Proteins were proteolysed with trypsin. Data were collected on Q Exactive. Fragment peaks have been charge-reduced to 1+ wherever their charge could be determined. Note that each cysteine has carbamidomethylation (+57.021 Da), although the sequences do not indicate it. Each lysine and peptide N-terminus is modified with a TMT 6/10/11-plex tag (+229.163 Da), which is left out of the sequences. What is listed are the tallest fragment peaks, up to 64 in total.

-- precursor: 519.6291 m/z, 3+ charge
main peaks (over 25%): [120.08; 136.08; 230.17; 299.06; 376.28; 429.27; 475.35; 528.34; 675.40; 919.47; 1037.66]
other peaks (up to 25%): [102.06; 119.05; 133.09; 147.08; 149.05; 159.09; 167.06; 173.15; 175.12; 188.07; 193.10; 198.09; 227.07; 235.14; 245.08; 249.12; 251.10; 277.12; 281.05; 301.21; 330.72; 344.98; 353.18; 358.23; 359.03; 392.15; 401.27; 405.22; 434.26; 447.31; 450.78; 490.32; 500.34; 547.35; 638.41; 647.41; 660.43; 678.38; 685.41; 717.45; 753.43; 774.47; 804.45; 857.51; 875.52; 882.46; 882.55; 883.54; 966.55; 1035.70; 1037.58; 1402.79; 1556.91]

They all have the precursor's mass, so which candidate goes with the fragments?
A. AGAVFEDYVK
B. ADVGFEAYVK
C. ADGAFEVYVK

Choice A, AGAVFEDYVK. Looking at matched b and y ions, we get 11 for A, 5 for B and 5 for C.

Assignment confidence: 0.99
Annotated peaks: y1 = 376.28; y2 = 475.35; y3 = 638.41; y4 = 753.43; b1 = 301.21; b2 = 358.23; b3 = 429.27; b4 = 528.34; b5 = 675.40; b6 = 804.45; b7 = 919.47; a3 = 401.27; a4 = 500.34; a5 = 647.41; ED-H2O internal = 227.07; ED internal = 245.08; FE-CO internal = 249.12; FE internal = 277.12; FED internal = 392.15; imm(E) = 102.06; imm(F) = 120.08; imm(Y) = 136.08; whole tag = 230.17